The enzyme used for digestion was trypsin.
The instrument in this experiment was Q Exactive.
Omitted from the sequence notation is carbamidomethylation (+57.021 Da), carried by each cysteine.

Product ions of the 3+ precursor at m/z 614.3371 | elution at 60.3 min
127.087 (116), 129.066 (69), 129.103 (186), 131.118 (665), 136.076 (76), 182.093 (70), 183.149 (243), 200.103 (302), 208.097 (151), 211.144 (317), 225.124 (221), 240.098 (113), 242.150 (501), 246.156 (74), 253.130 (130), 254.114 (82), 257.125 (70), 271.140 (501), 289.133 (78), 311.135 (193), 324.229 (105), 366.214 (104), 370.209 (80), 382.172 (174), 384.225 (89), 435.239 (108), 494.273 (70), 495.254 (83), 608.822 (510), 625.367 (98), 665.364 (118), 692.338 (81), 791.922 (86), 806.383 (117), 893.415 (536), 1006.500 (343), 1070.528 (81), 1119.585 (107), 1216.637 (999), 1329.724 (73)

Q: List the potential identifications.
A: {"LQQAALPLLSNEQCKK": "almost certain"}

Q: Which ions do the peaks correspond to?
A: 129.10 = y1-H2O+, 183.15 = int LP-CO, 200.10 = int QA, 211.14 = int LP, 225.12 = b2-NH3+, 242.15 = b2+, 257.13 = int QQ, 271.14 = int QAA, 289.13 = int CK, 324.23 = int LPL, 370.21 = b3+, 384.23 = int QAAL, 435.24 = y3+, 494.27 = b5-H2O+, 495.25 = b5-NH3+, 608.82 = y10++, 625.37 = b6+, 665.36 = y11++, 692.34 = y5+, 791.92 = y14-NH3++, 806.38 = y6+, 893.42 = y7+, 1006.50 = y8+, 1119.59 = y9+, 1216.64 = y10+, 1329.72 = y11+